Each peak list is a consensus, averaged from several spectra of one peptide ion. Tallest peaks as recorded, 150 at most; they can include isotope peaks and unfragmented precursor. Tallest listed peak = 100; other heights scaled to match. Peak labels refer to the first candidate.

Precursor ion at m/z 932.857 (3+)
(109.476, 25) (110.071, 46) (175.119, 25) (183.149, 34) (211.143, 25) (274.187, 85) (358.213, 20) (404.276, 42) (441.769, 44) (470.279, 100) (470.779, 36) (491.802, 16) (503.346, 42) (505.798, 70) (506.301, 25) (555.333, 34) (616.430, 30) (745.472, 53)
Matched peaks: 175.119 y1+, 274.187 y2+, 404.276 b1+, 503.346 b2+, 616.430 b3+, 745.472 b4+, 441.769 b5++, 470.279 b6++, 505.798 b7++, 555.333 b8++, 183.149 PI-CO internal, 211.143 PI internal, 358.213 PIF internal, 110.071 imm. H, 470.779 b6++ 13C, 506.301 b7++ 13C
Hits:
#1 [iTRAQ8plex]-VVIEHGAVPIFVQLLASQSDDVR, probable
Molecular formula: C119[13C]7H206N33[15N]O37
Calculated monoisotopic mass: 2795.5488 Da

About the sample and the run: organism=Arabidopsis thaliana. For these spectra the fragmentation method was HCD.